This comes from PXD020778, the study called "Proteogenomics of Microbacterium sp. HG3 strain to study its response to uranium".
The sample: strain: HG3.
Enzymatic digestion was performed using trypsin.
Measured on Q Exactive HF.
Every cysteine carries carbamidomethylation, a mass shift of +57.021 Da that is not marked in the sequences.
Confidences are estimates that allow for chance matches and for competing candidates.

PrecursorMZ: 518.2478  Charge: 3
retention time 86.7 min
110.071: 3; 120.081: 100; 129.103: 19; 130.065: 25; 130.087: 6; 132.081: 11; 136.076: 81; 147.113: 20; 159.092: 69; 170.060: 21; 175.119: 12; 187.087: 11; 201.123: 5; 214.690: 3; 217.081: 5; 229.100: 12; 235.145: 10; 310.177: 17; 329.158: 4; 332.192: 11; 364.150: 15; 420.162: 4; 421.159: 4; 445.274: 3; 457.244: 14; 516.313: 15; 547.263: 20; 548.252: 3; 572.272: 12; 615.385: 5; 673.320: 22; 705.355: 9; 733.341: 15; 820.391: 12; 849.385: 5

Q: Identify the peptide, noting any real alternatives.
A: GDRFAWFTDFYK, probability 99%

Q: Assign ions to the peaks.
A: y1 +K 147.113 | y2 +Y 310.177 | y3 +F 457.244 | y4 +D 572.272 | y5 +T 673.320 | y6 +F 820.391 | b3 +GDR 329.158 | b5 +FA 547.263 | b6 +W 733.341 | y1-18 129.103 | y1-17 130.087 | int(TD) 217.081 | int(FTD) 364.150 | F immonium 120.081 | Y immonium 136.076 | W immonium 159.092

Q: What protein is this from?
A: Alpha/beta hydrolase (F6W70_11265, A0AAD3ZXG1, Microbacterium maritypicum), residues 154 to 165; it is shared, with other genes numbering 1.

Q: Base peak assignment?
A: It is F immonium at m/z 120.081: the immonium ion of phenylalanine.